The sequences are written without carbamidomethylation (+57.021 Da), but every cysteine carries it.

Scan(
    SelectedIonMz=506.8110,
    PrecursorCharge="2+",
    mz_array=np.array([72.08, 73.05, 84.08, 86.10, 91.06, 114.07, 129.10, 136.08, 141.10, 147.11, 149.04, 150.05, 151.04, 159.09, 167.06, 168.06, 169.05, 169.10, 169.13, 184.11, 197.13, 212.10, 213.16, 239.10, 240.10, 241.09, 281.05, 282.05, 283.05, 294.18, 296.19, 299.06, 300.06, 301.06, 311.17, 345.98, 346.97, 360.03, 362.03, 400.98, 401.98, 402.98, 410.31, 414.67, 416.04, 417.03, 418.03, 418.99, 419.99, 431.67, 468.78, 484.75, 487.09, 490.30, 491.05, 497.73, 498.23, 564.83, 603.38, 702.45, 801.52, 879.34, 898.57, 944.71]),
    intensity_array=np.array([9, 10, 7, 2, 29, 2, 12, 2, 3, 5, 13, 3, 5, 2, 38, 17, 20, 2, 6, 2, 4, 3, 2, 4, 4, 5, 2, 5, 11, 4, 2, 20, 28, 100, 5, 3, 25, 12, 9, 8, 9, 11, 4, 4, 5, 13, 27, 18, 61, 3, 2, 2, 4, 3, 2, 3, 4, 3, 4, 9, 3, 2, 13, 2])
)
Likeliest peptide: NPVVLNTKK (prob. 0.90)
Calculated mass: 1011.6077 Da
Intensity explained: 12%
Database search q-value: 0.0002
Source protein: Candidate alpha-glycosidase Glycoside hydrolase family 97 (Fjoh_4959, A5FA11)
Protein positions: 73-81
Protein's organism: Flavobacterium johnsoniae
Observed mass: 1011.607 Da
Order not shown by the fragments: N6-K8
Peaks accounted for: 898.57 (y8), 129.10 (y1-H2O), 702.45 (y6), 72.08 (immonium V), 84.08 (immonium K-NH3), 147.11 (y1), 311.17 (b3), 603.38 (y5), 490.30 (y4), 212.10 (b2), 801.52 (y7), 86.10 (immonium L/I), 184.11 (a2)

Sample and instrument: This one is from Flavobacterium johnsoniae. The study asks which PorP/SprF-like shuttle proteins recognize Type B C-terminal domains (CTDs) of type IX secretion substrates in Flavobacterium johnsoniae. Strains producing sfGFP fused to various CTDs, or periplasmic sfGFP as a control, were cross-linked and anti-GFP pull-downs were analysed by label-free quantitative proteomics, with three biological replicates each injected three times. Cells cross-linked with DSSO, lysed in DDM, anti-GFP agarose pull-down, short SDS-PAGE stacking, in-gel trypsin digest; nanoLC C18 50 cm, Q Exactive Plus, data-dependent top-10 HCD, label-free quantification. Recorded for this sample: strain: CJ1827 (streptomycin-resistant derivative of ATCC 17061); material: cell lysate; medium: Casitone Yeast Extract (CYE); extract: anti-GFP co-immunoprecipitation after DSSO cross-linking. Enzyme used for proteolysis: trypsin. The instrument in this experiment was Q Exactive Plus. Fragment m/z values are singly charged equivalents where a charge could be assigned, and as recorded otherwise.